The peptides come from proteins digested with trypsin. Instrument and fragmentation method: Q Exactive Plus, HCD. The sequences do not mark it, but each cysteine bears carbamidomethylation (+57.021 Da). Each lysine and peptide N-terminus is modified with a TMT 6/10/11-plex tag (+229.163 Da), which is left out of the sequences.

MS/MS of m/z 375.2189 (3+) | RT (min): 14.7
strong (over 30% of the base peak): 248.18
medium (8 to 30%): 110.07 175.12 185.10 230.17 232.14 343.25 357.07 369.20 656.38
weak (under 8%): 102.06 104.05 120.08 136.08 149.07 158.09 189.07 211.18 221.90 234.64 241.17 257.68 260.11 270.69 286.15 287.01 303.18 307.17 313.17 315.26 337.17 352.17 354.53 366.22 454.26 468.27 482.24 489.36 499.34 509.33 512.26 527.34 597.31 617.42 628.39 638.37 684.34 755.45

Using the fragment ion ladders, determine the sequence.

The neutral mass calculated from the precursor m/z 375.2189 and charge 3+ is 1122.635 Da.

y ions, from the C-terminus, starting at water plus a proton (19.018):
y1 175.12: +156.10 = R
y2 232.14: +57.02 = G
y3 369.20: +137.06 = H
y4 468.27: +99.07 = V
y5 597.31: +129.04 = E
y6 684.34: +87.03 = S
Last y ion to MH+: 439.30 = perhaps L/I + P, after taking off the terminal +229.16 (order unknown)

The b-ion series, read from the N-terminus, with a start of 1.007 (one proton):
b1 343.25: +342.24 = L/I with the terminal +229.16
b3 527.34: +184.09 = perhaps P + S (order unknown)
b4 656.38: +129.04 = E
b5 755.45: +99.07 = V
Beyond the last b ion, up to the whole peptide (MH+, less water): 350.18 = residues not identified by this step

Across the two ladders, b 343.25 to the complement of y 684.34: 97.06 = P

For the matched peptide, LPSEVHGR, the calculated mass is 1122.635 Da. The ladders do not distinguish L from I.

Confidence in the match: 99%
Peaks accounted for:
Imm-E	102.06
Imm-H	110.07
y1-NH3	158.09
y1	175.12
y3 2+	185.10
tag ion	230.17
y2	232.14
y4 2+	234.64
a1	315.26
b1	343.25
y3-NH3	352.17
y3	369.20
y4	468.27
a3	499.34
b3-H2O	509.33
b3	527.34
y5	597.31
a4	628.39
b4-H2O	638.37
b4	656.38
y6	684.34
b5	755.45